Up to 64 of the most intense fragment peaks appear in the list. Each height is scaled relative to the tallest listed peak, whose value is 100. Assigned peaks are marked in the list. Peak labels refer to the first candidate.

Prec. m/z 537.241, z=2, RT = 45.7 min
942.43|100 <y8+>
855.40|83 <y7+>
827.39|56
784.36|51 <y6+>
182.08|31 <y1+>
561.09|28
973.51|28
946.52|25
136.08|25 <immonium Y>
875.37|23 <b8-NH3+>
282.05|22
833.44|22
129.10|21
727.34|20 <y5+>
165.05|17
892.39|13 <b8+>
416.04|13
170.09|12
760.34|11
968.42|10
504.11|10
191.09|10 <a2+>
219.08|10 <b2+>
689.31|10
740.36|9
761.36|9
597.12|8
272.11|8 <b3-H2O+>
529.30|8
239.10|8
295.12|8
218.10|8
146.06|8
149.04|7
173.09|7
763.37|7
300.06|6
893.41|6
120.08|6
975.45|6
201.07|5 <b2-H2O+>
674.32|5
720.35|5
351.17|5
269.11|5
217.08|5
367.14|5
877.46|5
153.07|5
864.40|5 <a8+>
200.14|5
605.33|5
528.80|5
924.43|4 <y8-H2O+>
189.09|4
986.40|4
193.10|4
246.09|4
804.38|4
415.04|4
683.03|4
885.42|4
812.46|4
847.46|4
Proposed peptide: MSAGPRYEY
P(correct): 99%
Runners-up: n/a
Formula: C47H68N12O15S
Monoisotopic mass: 1072.4648 Da
Explained intensity: 44%
Backbone bonds with an ion: 5 of 8
Taxon: Homo sapiens
Stretches of unproven order: P5-E8

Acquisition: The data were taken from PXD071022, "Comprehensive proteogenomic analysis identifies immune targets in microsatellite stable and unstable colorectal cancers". Origin (species): Homo sapiens. The sample: material: primary tumor tissue (colon); clinical group: colorectal signet ring cell carcinoma; extract: HLA class I peptides (W6/32 immunoprecipitation). The peptides under study were measured in the absence of a protease digestion step. Note that the instrument was Orbitrap Ascend.